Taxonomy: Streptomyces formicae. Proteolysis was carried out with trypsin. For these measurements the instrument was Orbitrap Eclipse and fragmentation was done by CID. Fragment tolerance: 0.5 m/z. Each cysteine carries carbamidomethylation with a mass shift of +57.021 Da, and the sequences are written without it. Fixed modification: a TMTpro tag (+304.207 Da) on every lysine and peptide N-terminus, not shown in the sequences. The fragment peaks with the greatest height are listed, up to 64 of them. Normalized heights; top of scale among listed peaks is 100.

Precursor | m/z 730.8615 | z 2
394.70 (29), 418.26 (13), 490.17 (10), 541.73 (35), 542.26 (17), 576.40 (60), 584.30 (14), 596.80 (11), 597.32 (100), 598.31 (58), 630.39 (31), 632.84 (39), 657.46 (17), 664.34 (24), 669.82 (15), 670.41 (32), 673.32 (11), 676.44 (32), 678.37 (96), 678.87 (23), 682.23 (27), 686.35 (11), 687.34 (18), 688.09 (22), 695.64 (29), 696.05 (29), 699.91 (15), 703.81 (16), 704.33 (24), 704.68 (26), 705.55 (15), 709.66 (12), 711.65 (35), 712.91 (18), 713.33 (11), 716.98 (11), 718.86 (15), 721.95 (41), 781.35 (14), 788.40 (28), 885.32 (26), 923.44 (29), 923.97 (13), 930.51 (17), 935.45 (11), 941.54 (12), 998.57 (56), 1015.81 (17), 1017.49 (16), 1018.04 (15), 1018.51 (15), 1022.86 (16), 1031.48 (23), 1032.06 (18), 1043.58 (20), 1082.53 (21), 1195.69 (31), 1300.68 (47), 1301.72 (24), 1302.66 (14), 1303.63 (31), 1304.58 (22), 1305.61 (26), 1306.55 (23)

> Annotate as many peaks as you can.
673.32 y5, 788.40 y6 +D, 885.32 y7 +P, 576.40 b2 +RD, 935.45 b5 +PDF, 1082.53 b6 +F, 541.73 b6++, 1195.69 b7 +L, 678.37 b8++ +C, 721.95 precursor-H2O++

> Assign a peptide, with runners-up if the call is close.
RDPDFFLCS, 99%

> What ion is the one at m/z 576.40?
m/z 576.40 corresponds to b2, i.e. the first 2 residues (RD), charge 1+.